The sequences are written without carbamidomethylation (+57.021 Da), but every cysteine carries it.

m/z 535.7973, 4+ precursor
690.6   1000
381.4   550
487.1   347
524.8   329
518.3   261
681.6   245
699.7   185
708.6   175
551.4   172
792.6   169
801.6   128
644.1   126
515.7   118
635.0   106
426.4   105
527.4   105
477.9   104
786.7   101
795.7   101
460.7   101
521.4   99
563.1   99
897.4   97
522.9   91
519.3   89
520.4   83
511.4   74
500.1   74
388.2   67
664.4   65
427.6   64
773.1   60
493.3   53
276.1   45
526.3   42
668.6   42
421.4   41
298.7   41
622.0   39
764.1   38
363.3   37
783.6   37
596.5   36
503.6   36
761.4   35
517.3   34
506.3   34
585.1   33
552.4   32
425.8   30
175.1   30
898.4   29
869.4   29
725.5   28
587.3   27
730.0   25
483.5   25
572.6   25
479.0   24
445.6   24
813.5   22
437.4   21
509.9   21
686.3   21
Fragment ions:
m/z 175.1: y1
m/z 388.2: y3
m/z 551.4: y4
m/z 664.4: y5
m/z 761.4: y6
m/z 381.4: y6(2+)
m/z 644.1: y11(2+)
m/z 708.6: y12(2+)
m/z 773.1: y13(2+)
m/z 515.7: y13(3+)
m/z 801.6: y14(2+)
m/z 426.4: b4
m/z 596.5: b6
m/z 725.5: b7
m/z 563.1: b10(2+)
m/z 690.6: b13(2+)
m/z 795.7: b15(2+)
m/z 635.0: y11-H2O(2+)
m/z 792.6: y14-H2O(2+)
m/z 521.4: b5-H2O
m/z 681.6: b13-H2O(2+)
m/z 786.7: b15-H2O(2+)
m/z 460.7: b13(3+) or y8(2+)
m/z 552.4: y4 13C
Match: RGVIIGEENRPGTPIYNVR (secure, 99%)
PTMs: none | Chemical formula: C93H154N30O28 | Precursor error: +2.4 ppm | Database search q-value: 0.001 | Source protein: Elongation factor 2 (Tb10.70.2650, Q38BE4) | Neutral mass: 2139.160 Da | Order taken from the database: R1-I4, N9-R10, P11-T13, N17-V18

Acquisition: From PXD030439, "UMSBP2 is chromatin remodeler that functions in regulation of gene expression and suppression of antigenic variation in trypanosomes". Sample from Trypanosoma brucei. The study examines whether the Trypanosoma brucei zinc-finger protein UMSBP2 acts as a chromatin remodeler. Proteins binding UMSBP2 were captured from cell lysate on an affinity column carrying UMSBP2, eluted with high salt, separated by SDS-PAGE, and gel bands were identified by LC-MS/MS. Sample conditions: material: cell lysate; treatment: affinity pull-down with TbUMSBP2 bait; extract: high-salt eluate, SDS-PAGE gel band, tryptic digest. The protein sample was treated with trypsin for digestion. These are CID spectra acquired on LTQ Orbitrap. MS2 resolution: low (0.5 m/z tolerance).